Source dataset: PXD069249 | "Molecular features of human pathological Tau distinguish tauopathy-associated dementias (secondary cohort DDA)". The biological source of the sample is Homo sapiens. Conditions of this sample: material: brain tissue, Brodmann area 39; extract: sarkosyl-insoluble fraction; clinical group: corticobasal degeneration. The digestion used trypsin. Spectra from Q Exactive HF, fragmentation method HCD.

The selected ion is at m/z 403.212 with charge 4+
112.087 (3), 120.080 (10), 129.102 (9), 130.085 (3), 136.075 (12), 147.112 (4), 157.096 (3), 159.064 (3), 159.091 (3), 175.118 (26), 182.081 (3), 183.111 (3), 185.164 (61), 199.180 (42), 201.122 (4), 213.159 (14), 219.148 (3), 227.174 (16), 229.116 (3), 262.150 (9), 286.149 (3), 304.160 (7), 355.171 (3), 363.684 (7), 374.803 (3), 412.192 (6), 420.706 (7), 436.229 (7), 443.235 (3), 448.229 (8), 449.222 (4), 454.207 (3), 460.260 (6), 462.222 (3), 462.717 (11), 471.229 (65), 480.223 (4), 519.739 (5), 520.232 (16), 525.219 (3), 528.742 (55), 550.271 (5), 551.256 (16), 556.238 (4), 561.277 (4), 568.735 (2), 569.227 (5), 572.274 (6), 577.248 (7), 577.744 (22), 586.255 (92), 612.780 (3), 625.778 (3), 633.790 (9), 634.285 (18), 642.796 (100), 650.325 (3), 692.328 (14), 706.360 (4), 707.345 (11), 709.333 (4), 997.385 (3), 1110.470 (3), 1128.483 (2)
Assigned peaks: 112.087 -> imm(R-NH3); 175.118 -> y1; 185.164 -> internal LV-CO; 199.180 -> a2; 201.122 -> internal LD-CO; 213.159 -> internal LV; 227.174 -> b2; 229.116 -> internal LD; 286.149 -> y2-H2O; 304.160 -> y2; 355.171 -> y5-NH3 2+; 363.684 -> y5 2+; 412.192 -> y6-NH3 2+; 420.706 -> y6 2+; 436.229 -> b11 3+; 443.235 -> y3-NH3; 460.260 -> y3; 462.222 -> y7-H2O 2+; 462.717 -> y7-NH3 2+; 471.229 -> y7 2+; 519.739 -> y8-H2O 2+; 520.232 -> y8-NH3 2+; 528.742 -> y8 2+; 572.274 -> y4-NH3; 577.248 -> y9-H2O 2+; 577.744 -> y9-NH3 2+; 586.255 -> y9 2+; 633.790 -> y10-H2O 2+; 634.285 -> y10-NH3 2+; 642.796 -> y10 2+; 692.328 -> y11 2+; 709.333 -> y5-NH3
Top hit: ILVLDDTNHERER 99%
Elemental formula: C67H112N22O24 | Calculated mass: 1608.8220 Da | Explained intensity: 80% | Backbone bonds with an ion: 10 of 12 | Protein's organism: Homo sapiens | Measured neutral mass: 1608.819 Da | Residues whose order the peaks leave open: H9-E10